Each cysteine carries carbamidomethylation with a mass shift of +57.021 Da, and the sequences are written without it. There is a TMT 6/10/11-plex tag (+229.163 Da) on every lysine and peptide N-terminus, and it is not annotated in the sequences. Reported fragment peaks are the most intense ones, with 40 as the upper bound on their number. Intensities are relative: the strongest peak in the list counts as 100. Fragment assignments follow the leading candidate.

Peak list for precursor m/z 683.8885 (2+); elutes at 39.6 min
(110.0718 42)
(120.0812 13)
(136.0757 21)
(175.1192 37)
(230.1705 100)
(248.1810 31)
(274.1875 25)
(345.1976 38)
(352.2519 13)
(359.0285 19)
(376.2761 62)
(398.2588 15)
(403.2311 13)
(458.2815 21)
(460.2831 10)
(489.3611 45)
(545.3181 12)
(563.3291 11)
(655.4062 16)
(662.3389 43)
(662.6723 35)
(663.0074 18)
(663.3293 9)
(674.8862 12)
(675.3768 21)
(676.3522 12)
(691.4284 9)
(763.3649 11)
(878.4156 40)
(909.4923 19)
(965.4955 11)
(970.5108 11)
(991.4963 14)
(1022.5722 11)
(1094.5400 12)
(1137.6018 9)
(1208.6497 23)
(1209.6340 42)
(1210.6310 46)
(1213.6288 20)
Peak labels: {"376.2761": "y1 +K", "489.3611": "y2 +L", "909.4923": "y6", "1022.5722": "y7 +I", "345.1976": "b1 +D", "458.2815": "b2 +I", "545.3181": "b3 +S", "676.3522": "b4 +M", "878.4156": "b6 +SD", "991.4963": "b7 +L", "674.8862": "p-H2O++", "675.3768": "p-NH3++", "230.1705": "cleaved tag"}
Best candidate: DISMSDLK - 99%
Mods: only the fixed ones
Formula: C53[13C]8H105N11[15N]2O19S
Precursor mass error: +3.3 ppm
Matched intensity: 42%
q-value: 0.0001
Source protein: Exocyst complex component 6 (Exoc6, O54923)
Position in protein: 194-201
Stretches of unproven order: S5-D6

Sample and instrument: Sample organism: Rattus norvegicus. Sample details: material: adenohypophysis; multiplexed conditions: negative control and GnRH (gonadorelin) treated. Proteolytic enzyme: trypsin. Recorded with HCD fragmentation (instrument: Q Exactive HF).